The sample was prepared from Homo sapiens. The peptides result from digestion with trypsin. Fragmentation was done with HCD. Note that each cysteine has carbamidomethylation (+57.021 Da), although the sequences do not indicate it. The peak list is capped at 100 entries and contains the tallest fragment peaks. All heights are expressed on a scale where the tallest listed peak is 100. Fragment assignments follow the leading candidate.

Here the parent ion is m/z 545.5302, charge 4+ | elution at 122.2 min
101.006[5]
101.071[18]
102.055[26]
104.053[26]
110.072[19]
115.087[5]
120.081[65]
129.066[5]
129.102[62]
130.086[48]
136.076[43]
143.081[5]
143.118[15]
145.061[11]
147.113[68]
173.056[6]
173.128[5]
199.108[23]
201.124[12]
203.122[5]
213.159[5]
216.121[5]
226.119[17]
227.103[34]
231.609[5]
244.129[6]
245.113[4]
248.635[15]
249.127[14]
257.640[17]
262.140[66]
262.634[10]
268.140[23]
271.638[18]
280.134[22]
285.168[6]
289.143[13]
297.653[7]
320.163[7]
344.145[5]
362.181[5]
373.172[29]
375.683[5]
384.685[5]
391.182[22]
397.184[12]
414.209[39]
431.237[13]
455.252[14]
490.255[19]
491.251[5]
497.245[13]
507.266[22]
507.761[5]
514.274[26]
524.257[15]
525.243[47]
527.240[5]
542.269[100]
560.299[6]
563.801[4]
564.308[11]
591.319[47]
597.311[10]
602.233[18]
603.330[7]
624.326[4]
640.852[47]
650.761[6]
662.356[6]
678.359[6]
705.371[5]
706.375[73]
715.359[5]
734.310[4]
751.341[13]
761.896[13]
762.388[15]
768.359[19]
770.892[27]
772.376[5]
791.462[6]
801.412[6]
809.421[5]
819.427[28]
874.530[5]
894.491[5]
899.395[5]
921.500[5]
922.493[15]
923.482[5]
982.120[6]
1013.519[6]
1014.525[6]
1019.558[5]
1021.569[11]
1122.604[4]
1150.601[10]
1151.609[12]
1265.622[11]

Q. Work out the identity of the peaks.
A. y1 +K = 147.11 | y2 +D = 262.14 | y3 +E = 391.18 | y4 +V = 490.26 | y5 +L = 603.33 | y9 2+ = 591.32 | y10 2+ +V = 640.85 | y11 2+ +M = 706.38 | y12 2+ +E = 770.89 | y12 3+ = 514.27 | y13 2+ +P = 819.43 | b2 +QR = 285.17 | b3 +E = 414.21 | b4 +Q = 542.27 | b4 2+ = 271.64 | b5 2+ +P = 320.16 | b6 +E = 768.36 | b6 2+ = 384.69 | b7 +M = 899.40 | b11 2+ = 715.36 | y1-H2O = 129.10 | y1-NH3 = 130.09 | y2-H2O = 244.13 | y2-NH3 = 245.11 | y3-H2O = 373.17 | y12-H2O 2+ = 761.90 | y12-NH3 2+ = 762.39 | b2-NH3 = 268.14 | b3-NH3 = 397.18 | b4-H2O = 524.26 | b4-NH3 = 525.24 | b4-H2O 2+ = 262.63 | b6-NH3 = 751.34 | b6-H2O 2+ = 375.68 | a1 = 101.07 | int PE-CO = 199.11 | int LV = 213.16 | int QP = 226.12 | int PE = 227.10 | int VED = 344.15 | immonium E = 102.06 | immonium M = 104.05 | immonium F = 120.08

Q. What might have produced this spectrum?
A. QREQPEMVFRQFLVEDK
Probability: 99%
Not ruled out: n/a

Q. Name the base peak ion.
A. Identity of m/z 542.269: b4 - the first 4 residues (QREQ), charge 1+.